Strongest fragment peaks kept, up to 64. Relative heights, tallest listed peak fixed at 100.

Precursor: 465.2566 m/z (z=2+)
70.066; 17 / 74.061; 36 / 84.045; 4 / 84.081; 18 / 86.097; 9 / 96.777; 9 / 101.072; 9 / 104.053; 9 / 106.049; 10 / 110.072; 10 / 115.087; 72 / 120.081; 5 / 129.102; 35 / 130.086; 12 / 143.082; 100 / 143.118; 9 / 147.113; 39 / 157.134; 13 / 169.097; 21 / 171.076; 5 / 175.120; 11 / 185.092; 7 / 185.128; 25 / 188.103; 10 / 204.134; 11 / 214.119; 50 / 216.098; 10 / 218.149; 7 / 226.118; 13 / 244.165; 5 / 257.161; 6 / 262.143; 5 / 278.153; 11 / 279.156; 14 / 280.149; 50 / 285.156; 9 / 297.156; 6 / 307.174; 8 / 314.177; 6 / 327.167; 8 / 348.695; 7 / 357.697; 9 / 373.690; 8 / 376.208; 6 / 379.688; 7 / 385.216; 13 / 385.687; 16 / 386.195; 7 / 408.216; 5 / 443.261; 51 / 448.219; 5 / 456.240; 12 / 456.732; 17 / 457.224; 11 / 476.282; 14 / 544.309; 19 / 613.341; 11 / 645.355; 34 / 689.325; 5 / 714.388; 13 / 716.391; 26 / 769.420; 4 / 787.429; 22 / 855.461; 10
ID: AAAATTPQAK [0.99]
Molecular formula: C39H68N12O14 | Monoisotopic mass: 928.4978 Da | Precursor mass error: +0.9 ppm | Share of listed intensity explained: 59% | Cleavages seen: 7 of 9 | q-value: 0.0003
Marked peaks:
143.08,b2
115.09,a2
443.26,y4
214.12,b3
147.11,y1
74.06,imm T
129.10,y1-18
645.36,y6
716.39,y7
787.43,y8
544.31,y5
84.08,imm K-17
70.07,imm P
226.12,internal-PQ
385.22,y8-18(2+)
130.09,y1-17
101.07,imm Q
285.16,b4
327.17,internal-TPQ
218.15,y2
297.16,internal-PQA
314.18,y6-18(2+)
257.16,a4
769.42,y8-18
84.05,imm Q-17

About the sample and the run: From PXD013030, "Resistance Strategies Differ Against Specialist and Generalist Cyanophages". Experimental condition: organism: Synechococcus; treatment: cyanophage infection. The protein sample was treated with trypsin for digestion. Data were collected with HCD fragmentation on Q Exactive.